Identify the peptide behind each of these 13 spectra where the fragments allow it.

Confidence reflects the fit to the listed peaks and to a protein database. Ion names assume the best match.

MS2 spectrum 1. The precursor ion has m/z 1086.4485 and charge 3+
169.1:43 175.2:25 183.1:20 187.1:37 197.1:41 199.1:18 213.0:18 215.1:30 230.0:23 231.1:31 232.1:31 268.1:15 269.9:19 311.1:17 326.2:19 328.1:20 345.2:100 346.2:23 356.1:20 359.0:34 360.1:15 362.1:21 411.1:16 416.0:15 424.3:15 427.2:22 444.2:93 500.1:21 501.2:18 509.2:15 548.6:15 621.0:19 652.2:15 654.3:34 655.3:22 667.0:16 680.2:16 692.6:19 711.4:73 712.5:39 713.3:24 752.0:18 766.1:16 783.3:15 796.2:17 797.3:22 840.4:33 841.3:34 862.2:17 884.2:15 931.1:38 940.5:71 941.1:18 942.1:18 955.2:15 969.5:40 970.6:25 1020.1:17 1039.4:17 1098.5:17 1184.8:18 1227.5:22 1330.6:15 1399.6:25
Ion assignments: no ion series assigned
Candidates: no peptide assigned

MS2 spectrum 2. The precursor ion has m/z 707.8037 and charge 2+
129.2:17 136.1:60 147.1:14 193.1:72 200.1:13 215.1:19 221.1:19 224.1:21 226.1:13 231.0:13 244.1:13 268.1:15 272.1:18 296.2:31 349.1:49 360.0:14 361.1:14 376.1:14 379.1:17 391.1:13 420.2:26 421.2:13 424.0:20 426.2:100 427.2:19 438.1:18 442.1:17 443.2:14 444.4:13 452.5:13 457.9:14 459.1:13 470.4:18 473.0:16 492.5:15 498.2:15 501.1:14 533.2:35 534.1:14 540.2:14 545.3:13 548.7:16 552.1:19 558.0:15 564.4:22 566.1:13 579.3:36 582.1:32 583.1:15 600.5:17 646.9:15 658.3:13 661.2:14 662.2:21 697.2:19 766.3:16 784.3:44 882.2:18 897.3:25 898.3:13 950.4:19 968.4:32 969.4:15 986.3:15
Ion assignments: y2 +PR = 272.1 | y4 +PG = 426.2 | y8 = 882.2 | y9^2+ +L = 498.2 | b2 +GY = 221.1 | b3 +Q = 349.1 | b4 +A = 420.2 | b5 +L = 533.2 | y6-18 = 662.2 | y7-98 = 697.2 | y8-98 = 784.3 | y10-98 = 968.4 | a2 = 193.1 | immonium Y = 136.1 | y4 isotope = 427.2 | b5 isotope = 534.1 | y10-98 isotope = 969.4
Candidates: {"GYQALSDSS[+79.9663]PGPR": 0.65, "GYQALSDS[+79.9663]SPGPR": 0.15, "GYQALS[+79.9663]DSSPGPR": 0.15}
Localization is not certain.

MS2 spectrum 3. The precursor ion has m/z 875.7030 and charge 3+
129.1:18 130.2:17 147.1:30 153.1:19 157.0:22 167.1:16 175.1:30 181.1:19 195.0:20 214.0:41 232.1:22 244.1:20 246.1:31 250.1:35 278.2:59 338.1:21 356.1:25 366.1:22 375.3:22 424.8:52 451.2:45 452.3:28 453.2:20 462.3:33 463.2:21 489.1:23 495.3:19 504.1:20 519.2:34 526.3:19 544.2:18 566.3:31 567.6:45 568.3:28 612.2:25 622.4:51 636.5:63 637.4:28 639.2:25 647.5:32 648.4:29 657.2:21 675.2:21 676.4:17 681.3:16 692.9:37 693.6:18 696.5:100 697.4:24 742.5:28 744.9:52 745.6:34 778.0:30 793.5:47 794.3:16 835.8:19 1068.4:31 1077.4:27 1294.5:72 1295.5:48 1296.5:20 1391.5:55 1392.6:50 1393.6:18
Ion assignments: y2 +YR = 338.1 | y3 +L = 451.2 | y4 +D = 566.3 | y5 +D = 681.3 | y8 +EEE = 1068.4 | y10 +PE = 1294.5 | y11 +P = 1391.5 | y11^2+ = 696.5 | y12^2+ +P = 744.9 | y13^2+ +P = 793.5 | b3 +SSG = 232.1 | b8 = 675.2 | b3-18 = 214.0 | b7-18 = 544.2 | a2 = 147.1 | b2-18 or y1-18 = 157.0 | y1 or b2 = 175.1 | b8-18 or b14-18^2+ = 657.2 | y10 isotope = 1295.5 | y11 isotope = 1392.6
Candidates: {"SSGADGSLPST[+79.9663]PPPPEEEEDDLYR": 0.50, "SSGADGSLPS[+79.9663]TPPPPEEEEDDLYR": 0.20, "SSGADGS[+79.9663]LPSTPPPPEEEEDDLYR": 0.20, "SS[+79.9663]GADGSLPSTPPPPEEEEDDLYR": 0.05}
Localization is not certain.

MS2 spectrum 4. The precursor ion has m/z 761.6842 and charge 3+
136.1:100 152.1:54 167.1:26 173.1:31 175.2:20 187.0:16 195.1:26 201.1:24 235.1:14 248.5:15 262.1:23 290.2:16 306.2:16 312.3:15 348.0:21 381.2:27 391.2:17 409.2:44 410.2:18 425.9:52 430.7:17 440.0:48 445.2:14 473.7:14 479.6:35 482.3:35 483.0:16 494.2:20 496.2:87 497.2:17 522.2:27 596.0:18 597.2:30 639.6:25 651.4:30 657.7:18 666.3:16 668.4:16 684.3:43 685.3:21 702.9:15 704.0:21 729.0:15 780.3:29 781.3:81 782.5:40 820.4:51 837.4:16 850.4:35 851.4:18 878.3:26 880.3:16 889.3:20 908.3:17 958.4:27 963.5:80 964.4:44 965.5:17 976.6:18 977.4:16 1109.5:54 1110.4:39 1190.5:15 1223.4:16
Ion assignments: y1 +R = 175.2 | y2 +S = 262.1 | y4 +PH = 496.2 | y4^2+ = 248.5 | y5 +T = 597.2 | y6 +S = 684.3 | y7 +P = 781.3 | y14^3+ = 483.0 | b4 = 409.2 | b5 +L = 522.2 | b6 +E = 651.4 | b7 +E = 780.3 | b8 +G = 837.4 | b9 +A = 908.3 | b12 +SGG = 1109.5 | b14^2+ +LL = 668.4 | y6-18 = 666.3 | y8-98 = 850.4 | y8-98^2+ = 425.9 | y9-98 = 963.5 | y9-98^2+ = 482.3 | y12-98 = 1190.5 | b15-98^2+ = 702.9 | a2 = 187.0 | a9 = 880.3 | y3-18 or a4 = 381.2 | precursor-98^3+ = 729.0 | y4 isotope = 497.2 | y6 isotope = 685.3 | y7 isotope = 782.5 | y8-98 isotope = 851.4 | y9-98 isotope = 964.4 | b12 isotope = 1110.4
Candidates: {"DVGHLEEGASGGLLS[+79.9663]PSTPHSR": 0.99}

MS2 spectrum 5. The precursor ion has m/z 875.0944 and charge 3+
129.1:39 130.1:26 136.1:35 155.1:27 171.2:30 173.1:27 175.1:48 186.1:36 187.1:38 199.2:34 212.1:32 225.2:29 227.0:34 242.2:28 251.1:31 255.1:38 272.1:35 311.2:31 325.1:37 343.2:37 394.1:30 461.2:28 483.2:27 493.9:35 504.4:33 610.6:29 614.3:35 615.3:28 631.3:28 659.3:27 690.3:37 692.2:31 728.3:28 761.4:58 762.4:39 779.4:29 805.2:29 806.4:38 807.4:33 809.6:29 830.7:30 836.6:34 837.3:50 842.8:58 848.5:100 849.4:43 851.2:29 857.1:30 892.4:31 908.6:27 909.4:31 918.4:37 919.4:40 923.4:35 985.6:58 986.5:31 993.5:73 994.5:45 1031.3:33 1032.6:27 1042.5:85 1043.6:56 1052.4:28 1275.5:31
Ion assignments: y1 +R = 175.1 | y2 +P = 272.1 | y3 +A = 343.2 | y6 +SFL = 690.3 | y7 +A = 761.4 | y8 +S = 848.5 | y9 +H = 985.6 | y10 +G = 1042.5 | y17^2+ = 851.2 | y18^2+ +D = 908.6 | b2 +KG = 186.1 | b8 = 923.4 | b19-98^2+ = 918.4 | a3 or y3-18 = 325.1 | y14-18^2+ or b22-98^3+ = 728.3 | precursor-98^3+ = 842.8 | y8 isotope = 849.4 | y9 isotope = 986.5 | y10 isotope = 1043.6
Candidates: {"KGS[+79.9663]LQDVDVAGFGNLGHSASFLAPR": 0.98}

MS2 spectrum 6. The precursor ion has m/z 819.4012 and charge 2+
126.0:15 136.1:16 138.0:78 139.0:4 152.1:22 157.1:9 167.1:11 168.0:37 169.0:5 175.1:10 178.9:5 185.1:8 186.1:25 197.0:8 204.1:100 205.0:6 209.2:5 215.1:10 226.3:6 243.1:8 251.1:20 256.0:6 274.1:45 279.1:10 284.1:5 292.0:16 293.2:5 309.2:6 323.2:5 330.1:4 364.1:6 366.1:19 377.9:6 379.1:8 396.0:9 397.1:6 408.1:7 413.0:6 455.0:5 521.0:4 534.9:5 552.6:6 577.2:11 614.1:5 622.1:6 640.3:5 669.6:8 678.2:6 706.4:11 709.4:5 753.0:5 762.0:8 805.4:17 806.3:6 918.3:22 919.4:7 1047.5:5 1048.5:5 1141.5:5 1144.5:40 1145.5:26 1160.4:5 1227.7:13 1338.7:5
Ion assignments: y1 +R = 175.1 | y5 = 577.2 | y6 +E = 706.4 | y7 +V = 805.4 | y8 +L = 918.3 | y9 +E = 1047.5 | y10 +P = 1144.5 | b2 +SP = 185.1 | y11-98 = 1227.7 | b2-18 = 167.1 | b4-98 = 396.0 | b6-98 = 622.1 | a2 or y1-18 = 157.1 | y7 isotope = 806.3 | y8 isotope = 919.4 | y10 isotope = 1145.5
Candidates: {"SPQT[+79.9663]PELVEALAFR": 0.85, "S[+79.9663]PQTPELVEALAFR": 0.10}
Localization is not certain.

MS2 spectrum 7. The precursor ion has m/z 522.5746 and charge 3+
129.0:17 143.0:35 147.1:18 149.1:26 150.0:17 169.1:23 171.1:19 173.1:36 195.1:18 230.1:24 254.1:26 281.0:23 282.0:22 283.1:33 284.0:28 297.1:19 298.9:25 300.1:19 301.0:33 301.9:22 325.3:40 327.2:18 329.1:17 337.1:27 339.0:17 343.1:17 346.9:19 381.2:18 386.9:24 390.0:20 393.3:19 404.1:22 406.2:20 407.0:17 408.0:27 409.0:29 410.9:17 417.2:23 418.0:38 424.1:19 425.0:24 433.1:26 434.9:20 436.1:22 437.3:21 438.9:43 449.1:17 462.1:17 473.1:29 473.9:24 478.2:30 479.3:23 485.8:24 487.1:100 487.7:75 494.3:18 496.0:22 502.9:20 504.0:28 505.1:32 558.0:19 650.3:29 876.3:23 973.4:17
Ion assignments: y3 +HPR = 409.0 | y4 +S = 496.0 | y6 +GP = 650.3 | y7^2+ +E = 390.0 | y8 +P = 876.3 | y8^2+ = 438.9 | y9^3+ +P = 325.3 | b2 +VA = 171.1 | b4 +SS[+79.9663] = 425.0 | y2-18 = 254.1 | b4-98 = 327.2 | b5-98 = 424.1 | b5-18 = 504.0 | a2 = 143.0 | a3 = 230.1 | y11^3+ or y7-18^2+ = 381.2 | b10^2+ or y9^2+ = 487.1 | y9 or b10 = 973.4
Candidates: {"VASS[+79.9663]PAPPEGPSHPR": 0.75, "VAS[+79.9663]SPAPPEGPSHPR": 0.20}
Localization is not certain.

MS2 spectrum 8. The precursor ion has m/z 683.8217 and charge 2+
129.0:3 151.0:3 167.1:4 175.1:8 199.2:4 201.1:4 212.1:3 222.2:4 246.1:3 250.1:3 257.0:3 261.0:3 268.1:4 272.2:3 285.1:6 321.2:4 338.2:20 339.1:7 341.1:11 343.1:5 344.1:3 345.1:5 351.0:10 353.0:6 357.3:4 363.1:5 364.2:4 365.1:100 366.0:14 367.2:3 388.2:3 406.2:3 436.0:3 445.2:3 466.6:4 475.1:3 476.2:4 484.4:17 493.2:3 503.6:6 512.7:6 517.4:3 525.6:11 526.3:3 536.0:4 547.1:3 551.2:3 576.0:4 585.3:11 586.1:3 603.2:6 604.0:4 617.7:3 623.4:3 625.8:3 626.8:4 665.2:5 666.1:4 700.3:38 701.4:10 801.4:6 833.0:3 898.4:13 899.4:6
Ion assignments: y1 +R = 175.1 | y2 +A = 246.1 | y4 +AA = 388.2 | y8 = 700.3 | y8^2+ = 351.0 | y9 +T = 801.4 | y10 +P = 898.4 | b2 +LS = 201.1 | y7-18 = 585.3 | y11-98^2+ = 484.4 | y7-18 isotope = 586.1 | y8 isotope = 701.4 | y10 isotope = 899.4
Candidates: {"LSTS[+79.9663]PTPGSAAAAR": 0.55, "LST[+79.9663]SPTPGSAAAAR": 0.40}
Localization is not certain.

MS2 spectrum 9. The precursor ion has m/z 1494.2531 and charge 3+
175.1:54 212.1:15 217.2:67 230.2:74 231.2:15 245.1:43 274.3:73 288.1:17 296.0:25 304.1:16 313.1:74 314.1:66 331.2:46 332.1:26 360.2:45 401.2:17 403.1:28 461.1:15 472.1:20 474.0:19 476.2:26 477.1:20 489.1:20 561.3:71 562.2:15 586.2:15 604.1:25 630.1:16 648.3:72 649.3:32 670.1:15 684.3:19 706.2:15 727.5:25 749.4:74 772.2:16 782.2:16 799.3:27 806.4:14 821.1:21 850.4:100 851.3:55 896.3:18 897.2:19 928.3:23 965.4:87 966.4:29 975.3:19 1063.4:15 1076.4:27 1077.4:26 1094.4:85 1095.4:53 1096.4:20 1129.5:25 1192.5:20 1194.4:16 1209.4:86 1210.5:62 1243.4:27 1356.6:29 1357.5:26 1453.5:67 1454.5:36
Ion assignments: no ion series assigned
Candidates: unassigned

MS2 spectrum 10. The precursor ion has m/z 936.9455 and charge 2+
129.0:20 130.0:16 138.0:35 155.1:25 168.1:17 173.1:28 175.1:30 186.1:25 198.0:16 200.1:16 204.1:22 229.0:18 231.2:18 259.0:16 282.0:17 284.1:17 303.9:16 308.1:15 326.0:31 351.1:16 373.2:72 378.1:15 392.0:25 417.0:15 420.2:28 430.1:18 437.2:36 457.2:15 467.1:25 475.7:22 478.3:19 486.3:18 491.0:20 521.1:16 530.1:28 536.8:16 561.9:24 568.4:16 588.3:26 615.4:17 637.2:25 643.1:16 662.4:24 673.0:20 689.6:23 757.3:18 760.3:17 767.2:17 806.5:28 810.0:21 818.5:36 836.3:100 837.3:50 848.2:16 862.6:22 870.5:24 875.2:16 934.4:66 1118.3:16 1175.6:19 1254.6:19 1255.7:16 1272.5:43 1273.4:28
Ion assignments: no ion series assigned
Candidates: no reliable match

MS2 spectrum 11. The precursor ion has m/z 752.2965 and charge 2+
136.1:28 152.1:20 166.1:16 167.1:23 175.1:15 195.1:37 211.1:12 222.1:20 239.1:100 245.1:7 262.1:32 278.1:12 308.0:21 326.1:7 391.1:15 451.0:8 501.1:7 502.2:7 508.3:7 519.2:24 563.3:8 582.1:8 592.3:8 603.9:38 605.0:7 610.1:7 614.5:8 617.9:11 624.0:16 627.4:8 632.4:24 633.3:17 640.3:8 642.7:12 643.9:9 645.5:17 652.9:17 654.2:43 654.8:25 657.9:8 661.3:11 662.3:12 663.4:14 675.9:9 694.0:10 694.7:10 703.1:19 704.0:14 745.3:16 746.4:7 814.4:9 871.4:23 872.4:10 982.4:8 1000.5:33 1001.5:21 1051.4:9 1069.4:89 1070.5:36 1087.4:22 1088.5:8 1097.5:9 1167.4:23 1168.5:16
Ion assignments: y1 +R = 175.1 | y2 +S = 262.1 | y3 +E = 391.1 | y4 +Q = 519.2 | y5 +L = 632.4 | y6 +L = 745.3 | b2 +TH = 239.1 | b5 +S[+79.9663]EG = 592.3 | y2-17 = 245.1 | y4-17 = 502.2 | y7-98 = 814.4 | y8-98 = 871.4 | y9-98 = 1000.5 | y10-98 = 1167.4 | y11-98^2+ = 652.9 | b3-98 = 308.0 | b6-98 = 661.3 | b9-98^2+ = 508.3 | a2 = 211.1 | y6 isotope = 746.4 | y9-98 isotope = 1001.5 | y10-98 isotope = 1168.5
Candidates: {"THS[+79.9663]EGS[+79.9663]LLQESR": 0.99}

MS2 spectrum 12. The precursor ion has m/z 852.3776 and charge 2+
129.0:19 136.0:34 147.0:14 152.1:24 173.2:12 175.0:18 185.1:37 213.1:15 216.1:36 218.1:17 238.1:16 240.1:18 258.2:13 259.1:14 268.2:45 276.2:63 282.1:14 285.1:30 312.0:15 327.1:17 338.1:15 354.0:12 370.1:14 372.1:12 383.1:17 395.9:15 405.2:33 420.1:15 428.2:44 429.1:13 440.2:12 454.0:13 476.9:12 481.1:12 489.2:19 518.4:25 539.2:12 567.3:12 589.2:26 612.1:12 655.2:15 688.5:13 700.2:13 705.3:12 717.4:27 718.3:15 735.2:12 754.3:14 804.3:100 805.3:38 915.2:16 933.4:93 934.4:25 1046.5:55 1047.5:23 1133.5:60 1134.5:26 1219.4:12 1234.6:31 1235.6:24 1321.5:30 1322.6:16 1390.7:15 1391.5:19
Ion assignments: y1 +R = 175.0 | y2 +T = 276.2 | y3 +E = 405.2 | y4 +L = 518.4 | y5 +A = 589.2 | y6 +Q = 717.4 | y7 +S = 804.3 | y8 +E = 933.4 | y9 +L = 1046.5 | y10 +S = 1133.5 | y10^2+ = 567.3 | y11 +T = 1234.6 | y12 +S = 1321.5 | b2 +SQ = 216.1 | b3 +S[+79.9663] = 383.1 | y2-18 = 258.2 | y2-17 = 259.1 | y6-17 = 700.2 | y13-98 = 1390.7 | b3-98 = 285.1 | b4-98 = 372.1 | y6 isotope = 718.3 | y7 isotope = 805.3 | y8 isotope = 934.4 | y9 isotope = 1047.5 | y10 isotope = 1134.5 | y11 isotope = 1235.6 | y12 isotope = 1322.6
Candidates: {"SQS[+79.9663]STSLESQALETR": 0.95}

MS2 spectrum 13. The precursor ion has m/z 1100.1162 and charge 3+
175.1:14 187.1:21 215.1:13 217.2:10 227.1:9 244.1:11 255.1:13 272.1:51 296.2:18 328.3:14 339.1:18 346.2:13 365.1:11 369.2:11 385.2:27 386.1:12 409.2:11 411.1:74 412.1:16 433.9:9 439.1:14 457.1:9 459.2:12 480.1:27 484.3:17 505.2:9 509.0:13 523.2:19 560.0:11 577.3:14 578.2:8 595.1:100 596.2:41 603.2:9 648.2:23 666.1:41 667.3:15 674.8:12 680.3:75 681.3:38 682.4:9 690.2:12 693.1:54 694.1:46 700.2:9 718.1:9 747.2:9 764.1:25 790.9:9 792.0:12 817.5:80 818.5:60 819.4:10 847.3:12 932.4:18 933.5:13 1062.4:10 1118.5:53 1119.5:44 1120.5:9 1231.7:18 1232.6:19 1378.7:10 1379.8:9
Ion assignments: y1 +R = 175.1 | y2 +P = 272.1 | y3 +I = 385.2 | y4 +V = 484.3 | y6 +PV = 680.3 | y7 +H = 817.5 | y7^2+ = 409.2 | y8 +D = 932.4 | y10 +GE = 1118.5 | y10^2+ = 560.0 | y11 +I = 1231.7 | y12 +F = 1378.7 | b2 +[-17.0265]-QD = 227.1 | b4 +S[+79.9663]D = 509.0 | b4-98 = 411.1 | b6-98 = 693.1 | b21-18^2+ = 1232.6 | y2-17 or b4^2+ = 255.1 | b4-98 isotope = 412.1 | y6 isotope = 681.3 | y8 isotope = 933.5 | y12 isotope = 1379.8
Candidates: {"[-17.0265]-QDS[+79.9663]DS[+79.9663]DVVDVEDTEQDFIGEDHPVVIPR": 0.55, "[-17.0265]-QDS[+79.9663]DSDVVDVEDT[+79.9663]EQDFIGEDHPVVIPR": 0.30, "[-17.0265]-QDSDS[+79.9663]DVVDVEDT[+79.9663]EQDFIGEDHPVVIPR": 0.15}
Localization is not certain.

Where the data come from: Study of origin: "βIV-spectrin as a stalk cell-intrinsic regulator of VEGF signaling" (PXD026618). Source organism: Mus musculus. Tandem mass spectra were obtained on Orbitrap Fusion Lumos. MS2 resolution: low (0.5 m/z tolerance).